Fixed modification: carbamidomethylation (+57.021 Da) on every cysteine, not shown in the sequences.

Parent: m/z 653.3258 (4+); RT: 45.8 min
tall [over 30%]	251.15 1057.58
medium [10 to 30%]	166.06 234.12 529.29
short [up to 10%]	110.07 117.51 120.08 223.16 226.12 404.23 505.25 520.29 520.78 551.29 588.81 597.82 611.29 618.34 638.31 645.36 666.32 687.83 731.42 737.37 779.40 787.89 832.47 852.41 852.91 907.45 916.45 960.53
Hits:
1. HLDGIEHTKEDVVTEQIDFSAAR (confidence 90%)
Formula: C112H176N32O40
Precursor error: +0.7 ppm
From protein: PALM2-AKAP2 fusion protein (Pakap, O54931)
Residues: 522-544
Species: Mus musculus
Measured neutral mass: 2609.274 Da
Residues whose order the peaks leave open: H1-L2, D3-D11, S20-R23
Fragment matches: 110.07 imm H | 120.08 imm F | 223.16 a2 | 251.15 b2 | 404.23 y4 | 551.29 y5 | 611.29 b16+++ | 638.31 b11++ | 666.32 y6 | 687.83 b12++ | 737.37 b13++ | 779.40 y7 | 787.89 b14++ | 852.41 b15++ | 852.91 b15++ M+1 | 907.45 y8 | 916.45 b16++

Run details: Source organism: Mus musculus. Experimental condition: material: primary myoblasts; genotype: floxed control (Tnf flox); time: 2 days differentiation; extract: cytoplasmic protein fraction. The peptides result from digestion with trypsin. Fragmentation was carried out by HCD, with Orbitrap Exploris 480 as the instrument.